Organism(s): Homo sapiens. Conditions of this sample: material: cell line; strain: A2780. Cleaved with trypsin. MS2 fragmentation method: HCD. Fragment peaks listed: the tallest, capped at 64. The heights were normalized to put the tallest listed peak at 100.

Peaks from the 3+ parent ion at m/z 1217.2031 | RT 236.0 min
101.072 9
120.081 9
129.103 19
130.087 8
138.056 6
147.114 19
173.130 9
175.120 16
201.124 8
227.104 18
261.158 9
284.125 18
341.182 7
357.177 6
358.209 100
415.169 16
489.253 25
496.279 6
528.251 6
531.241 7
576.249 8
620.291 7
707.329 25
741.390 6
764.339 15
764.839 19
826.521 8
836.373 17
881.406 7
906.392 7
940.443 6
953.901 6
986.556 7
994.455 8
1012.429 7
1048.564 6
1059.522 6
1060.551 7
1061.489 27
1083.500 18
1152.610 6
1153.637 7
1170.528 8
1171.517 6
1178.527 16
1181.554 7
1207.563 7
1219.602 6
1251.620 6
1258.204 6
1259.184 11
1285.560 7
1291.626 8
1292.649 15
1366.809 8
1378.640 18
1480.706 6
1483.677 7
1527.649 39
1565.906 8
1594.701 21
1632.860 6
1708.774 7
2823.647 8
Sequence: ALHGEATNSMASDNQPEGMISESLDNLESMMPNK at M+1
Chance of being right: 90%
Lower-ranked matches: n/a
Modified residues: none
Formula: C147H238N42O58S4
Calculated mass: 3647.5848 Da
Share of listed intensity explained: 68%
Bond coverage: 16 of 33
Species: Homo sapiens
Measured neutral mass: 3648.587 Da (M+1 peak)
Assignments: 101.07: immonium Q, 129.10: y1-H2O+, 130.09: y1-NH3+, 147.11: y1+, 173.13: int. IS-CO, 201.12: int. IS, 227.10: int. PE, 261.16: y2+, 284.13: int. PEG, 341.18: y3-NH3+, 357.18: int. NLE, 358.21: y3+, 415.17: int. PEGM, 489.25: y4+, 528.25: int. PEGMI, 620.29: y5+, 707.33: y6+, 764.34: b15++, 764.84: b15++ M+1, 836.37: y7+, 881.41: b9+, 994.46: b10-H2O+, 1061.49: y19++, 1083.50: b11+, 1170.53: b12+, 1178.53: y10+, 1285.56: b13+, 1291.63: y11+, 1378.64: y12+, 1527.65: b15+, 1594.70: y14+